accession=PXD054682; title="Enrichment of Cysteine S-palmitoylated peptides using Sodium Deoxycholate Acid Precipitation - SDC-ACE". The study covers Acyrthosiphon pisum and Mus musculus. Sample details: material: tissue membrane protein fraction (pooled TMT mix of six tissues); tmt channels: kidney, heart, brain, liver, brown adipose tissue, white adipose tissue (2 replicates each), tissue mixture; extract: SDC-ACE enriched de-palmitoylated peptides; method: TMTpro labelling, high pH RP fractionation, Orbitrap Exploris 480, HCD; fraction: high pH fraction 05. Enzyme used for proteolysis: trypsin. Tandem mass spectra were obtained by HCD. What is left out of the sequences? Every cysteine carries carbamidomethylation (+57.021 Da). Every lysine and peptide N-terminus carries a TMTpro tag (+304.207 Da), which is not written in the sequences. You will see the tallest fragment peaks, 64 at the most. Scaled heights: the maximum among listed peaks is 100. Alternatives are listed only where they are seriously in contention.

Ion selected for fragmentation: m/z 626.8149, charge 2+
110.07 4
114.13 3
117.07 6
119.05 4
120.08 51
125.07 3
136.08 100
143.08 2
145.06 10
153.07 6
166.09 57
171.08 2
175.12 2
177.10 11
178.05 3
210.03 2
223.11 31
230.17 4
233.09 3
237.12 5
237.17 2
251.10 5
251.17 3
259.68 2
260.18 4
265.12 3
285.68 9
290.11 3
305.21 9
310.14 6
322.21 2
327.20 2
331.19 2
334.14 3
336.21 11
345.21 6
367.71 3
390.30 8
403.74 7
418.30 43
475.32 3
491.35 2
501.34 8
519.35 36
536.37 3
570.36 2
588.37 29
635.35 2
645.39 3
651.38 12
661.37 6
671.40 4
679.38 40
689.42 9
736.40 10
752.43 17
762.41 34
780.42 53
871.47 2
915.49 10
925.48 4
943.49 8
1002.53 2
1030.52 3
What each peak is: 136.08 Imm-Y | 166.09 y1 | 780.42 b4 | 120.08 Imm-F | 418.30 b1 | 679.38 b3 | 519.35 b2 | 762.41 b4-H2O | 223.11 y2 | 752.43 a4 | 651.38 a3 | 145.06 int. SG | 915.49 a5 | 305.21 intact tag | 501.34 b2-H2O | 390.30 a1 | 943.49 b5 | 310.14 y3 | 661.37 b3-H2O | 117.07 int. SG-CO | 237.12 int. TY-CO | 251.10 int. YS | 925.48 b5-H2O | 233.09 int. YS-H2O | 1030.52 b6 | 265.12 int. TY | 1002.53 a6 | 491.35 a2
Likeliest peptide: LTCTYSGF - very strong, 99%
Formula: C50[13C]7H86N10[15N]2O17S | Cleavages seen: 7 of 7 | Residues whose order the peaks leave open: none